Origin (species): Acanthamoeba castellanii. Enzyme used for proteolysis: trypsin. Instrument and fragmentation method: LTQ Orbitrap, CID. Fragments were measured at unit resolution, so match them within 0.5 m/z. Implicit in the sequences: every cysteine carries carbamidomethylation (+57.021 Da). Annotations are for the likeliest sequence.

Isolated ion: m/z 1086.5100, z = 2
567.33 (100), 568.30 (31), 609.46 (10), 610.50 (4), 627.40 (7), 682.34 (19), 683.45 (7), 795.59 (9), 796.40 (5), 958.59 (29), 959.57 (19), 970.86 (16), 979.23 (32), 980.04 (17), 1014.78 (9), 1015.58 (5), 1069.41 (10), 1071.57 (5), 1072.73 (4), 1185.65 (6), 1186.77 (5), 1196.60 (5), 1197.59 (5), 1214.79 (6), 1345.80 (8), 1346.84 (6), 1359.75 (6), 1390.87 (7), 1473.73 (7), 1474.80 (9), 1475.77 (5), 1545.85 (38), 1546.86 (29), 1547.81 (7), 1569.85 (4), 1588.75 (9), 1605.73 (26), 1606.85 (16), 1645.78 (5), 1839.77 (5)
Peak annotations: 567.33 y5+; 682.34 y6+ +D; 795.59 y7+ +L; 958.59 y8+ +Y; 1071.57 y9+ +I; 1185.65 y10+ +N; 1345.80 y11+ +C; 1474.80 y12+ +E; 1545.85 y13+ +A; 979.23 y17++; 1014.78 y18++ +A; 627.40 b7+; 1214.79 b12+; 1605.73 b15+ +YLD; 1839.77 b17+ +PH; 609.46 b7-H2O+; 1196.60 b12-H2O+; 1197.59 b12-NH3+; 1359.75 b13-H2O+; 1473.73 b14-NH3+; 1588.75 b15-NH3+; 568.30 y5+ 13C; 683.45 y6+ 13C; 796.40 y7+ 13C; 959.57 y8+ 13C; 1186.77 y10+ 13C; 1346.84 y11+ 13C; 1475.77 y12+ 13C; 1546.86 y13+ 13C; 1606.85 b15+ 13C
Best hit: GSAPNTVAECNIYLDPHSAR
Certainty: firm
Modified residues: only the fixed ones
Elemental formula: C91H142N28O32S
Monoisotopic mass: 2171.0066 Da
Error: -0.5 ppm
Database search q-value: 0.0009
Taxon: Acanthamoeba castellanii
Order taken from the database: G1-S2, P4-V7, P16-H17, S18-R20